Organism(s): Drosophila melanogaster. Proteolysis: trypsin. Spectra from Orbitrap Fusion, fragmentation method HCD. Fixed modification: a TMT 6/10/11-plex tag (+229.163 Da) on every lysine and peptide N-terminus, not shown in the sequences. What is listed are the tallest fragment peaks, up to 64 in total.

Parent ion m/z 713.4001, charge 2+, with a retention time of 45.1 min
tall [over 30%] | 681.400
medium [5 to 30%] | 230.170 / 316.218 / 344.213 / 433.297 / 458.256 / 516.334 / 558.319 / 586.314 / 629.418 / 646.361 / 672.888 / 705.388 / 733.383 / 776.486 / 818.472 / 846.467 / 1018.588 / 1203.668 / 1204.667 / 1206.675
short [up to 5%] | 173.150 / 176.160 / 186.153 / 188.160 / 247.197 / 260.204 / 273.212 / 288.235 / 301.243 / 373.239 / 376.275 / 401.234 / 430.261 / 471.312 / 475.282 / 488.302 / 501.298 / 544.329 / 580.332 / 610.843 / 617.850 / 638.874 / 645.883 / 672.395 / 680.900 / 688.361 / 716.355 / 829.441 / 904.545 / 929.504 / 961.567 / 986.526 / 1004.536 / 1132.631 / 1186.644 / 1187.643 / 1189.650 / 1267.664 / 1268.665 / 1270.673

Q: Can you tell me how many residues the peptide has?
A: Residue count: 9.

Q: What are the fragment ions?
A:
- 376.28: y1 +K
- 433.30: y2 +G
- 580.33: y3 +M[Oxidation]
- 344.21: b1 +N
- 401.23: b2 +G
- 458.26: b3 +G
- 586.31: b4 +Q
- 733.38: b5 +F
- 846.47: b6 +L
- 516.33: y3-CH4SO
- 629.42: y4-CH4SO
- 776.49: y5-CH4SO
- 904.55: y6-CH4SO
- 961.57: y7-CH4SO
- 1018.59: y8-CH4SO
- 716.36: b5-NH3
- 829.44: b6-NH3
- 929.50: b7-CH4SO
- 986.53: b8-CH4SO
- 316.22: a1
- 373.24: a2
- 430.26: a3
- 558.32: a4
- 705.39: a5
- 818.47: a6
- 681.40: p-CH4SO++
- 230.17: whole tag

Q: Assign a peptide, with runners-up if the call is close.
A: NGGQFLM[Oxidation]GK (99%)

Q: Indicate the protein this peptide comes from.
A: GH23390p (Dmel\CG6028, Q95SI7), residues 178 to 186.